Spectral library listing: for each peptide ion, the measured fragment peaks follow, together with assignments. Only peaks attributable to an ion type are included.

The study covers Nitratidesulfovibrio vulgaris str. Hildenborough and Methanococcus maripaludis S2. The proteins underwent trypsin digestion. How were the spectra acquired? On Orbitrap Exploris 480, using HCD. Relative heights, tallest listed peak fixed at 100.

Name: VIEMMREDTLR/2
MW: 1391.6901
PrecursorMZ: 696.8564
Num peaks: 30
112.09 5 immonium R-NH3
158.09 6 y1-NH3
175.12 59 y1
185.17 59 a2
213.16 28 b2
215.14 26 internal-TL
243.13 24 internal-IE
271.18 6 y2-NH3
288.21 5 y2
342.20 14 b3
389.25 100 y3
487.25 5 y4-NH3
504.28 12 y4
517.75 6 y8-NH3++
526.26 41 y8++
590.78 6 y9++
615.31 6 y5-H2O
633.32 12 y5
647.32 6 y10++
688.35 22 prec-NH3++
760.39 6 b6
772.40 10 y6-NH3
903.44 18 y7-NH3
1004.46 99 b8
1034.48 27 y8-NH3
1105.51 19 b9
1163.52 57 y9-NH3
1190.60 16 a10
1218.59 32 b10
1276.62 10 y10-NH3
Estimated confidence: 0.99

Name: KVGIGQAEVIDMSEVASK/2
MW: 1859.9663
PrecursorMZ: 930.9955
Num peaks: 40
104.05 8 immonium M
129.10 100 y1-H2O
130.09 8 y1-NH3
147.11 27 y1
216.14 11 y2-H2O
228.17 8 b2
234.15 37 y2
305.18 41 y3
370.28 19 a4
398.28 21 b4
404.25 28 y4
533.29 10 y5
555.81 13 b11++
583.36 13 b6
620.32 12 y6
654.40 11 b7
720.37 17 b14-H2O++
729.37 15 b14++
751.37 34 y7
783.43 20 b8
817.42 10 y16++
857.94 8 b17++
866.39 38 y8
866.93 13 y17++
867.44 17 y17++ isotope
882.52 22 b9
921.99 66 prec-H2O++
922.48 67 prec-NH3++
979.47 35 y9
995.59 26 b10
1078.55 32 y10
1110.62 34 b11
1207.59 25 y11
1241.65 11 b12
1278.62 37 y12
1457.73 24 b14
1463.70 49 y14
1556.80 17 b15
1627.85 14 b16
1633.83 16 y16
Estimated confidence: 0.99

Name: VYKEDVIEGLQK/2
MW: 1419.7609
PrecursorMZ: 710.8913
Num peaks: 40
101.07 5 immonium Q
129.10 100 y1-H2O
130.09 7 y1-NH3
136.08 29 immonium Y
147.11 15 y1
235.15 48 a2
257.16 6 y2-H2O
258.15 13 y2-NH3
263.14 11 b2
275.17 12 y2
292.17 20 internal-YK
373.17 5 internal-KED
388.26 4 y3
391.24 4 b3
421.21 4 internal-YKE
445.28 27 y4
472.24 5 internal-KEDV
502.27 7 b4-H2O
520.28 17 b4
556.31 3 y5-H2O
571.31 13 y10-NH3++
574.32 24 y5
579.82 91 y10++
635.31 12 b5
652.35 3 y11-H2O++
661.36 42 y11++
687.41 29 y6
734.37 9 b6
786.48 18 y7
847.46 5 b7
884.47 10 y8-NH3
901.50 48 y8
976.50 4 b8
1012.54 14 y9-H2O
1030.55 89 y9
1033.53 6 b9
1146.61 6 b10
1158.64 48 y10
1274.67 4 b11
1321.70 5 y11
Estimated confidence: 0.99

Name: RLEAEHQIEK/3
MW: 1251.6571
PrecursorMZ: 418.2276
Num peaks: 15
101.07 16 immonium Q
102.06 18 immonium E
110.07 42 immonium H
129.10 100 y1-H2O
130.09 36 y1-NH3
147.11 63 y1
368.69 12 b6++
412.55 7 prec-NH3+++
432.72 37 b7++
470.28 20 b4
489.27 9 b8++
553.79 8 b9++
571.32 7 a5
599.32 25 b5
736.38 18 b6
Estimated confidence: 0.99

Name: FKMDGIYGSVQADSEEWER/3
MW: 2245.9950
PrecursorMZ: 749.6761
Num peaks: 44
101.07 17 immonium Q
104.05 3 immonium M
120.08 10 immonium F
136.08 35 immonium Y
175.12 18 y1
200.10 4 internal-QA
217.08 3 internal-SE
221.09 4 internal-YG
228.14 9 internal-VQ
276.17 10 b2
290.12 8 internal-YGS-H2O
304.16 10 y2
308.13 4 internal-YGS
315.13 4 internal-QAD
407.21 4 b3
417.18 6 internal-MDGI
473.22 3 y3-NH3
490.24 27 y3
500.23 4 b9++
522.24 7 b4
566.24 26 y9-H2O++
575.25 4 y9++
579.26 4 b5
601.28 4 y4-H2O
619.28 30 y4
664.35 7 a6
674.33 3 b6-H2O
692.35 31 b6
730.32 4 y5-H2O
835.36 56 y6
855.41 15 b7
912.44 11 b8
932.38 6 y7-H2O
950.39 80 y7
981.46 24 b9-H2O
999.47 31 b9
1003.41 8 y8-H2O
1021.43 100 y8
1070.53 4 a10
1080.52 9 b10-H2O
1098.54 19 b10
1131.48 8 y9-H2O
1132.46 30 y9-NH3
1149.48 51 y9
Estimated confidence: 0.99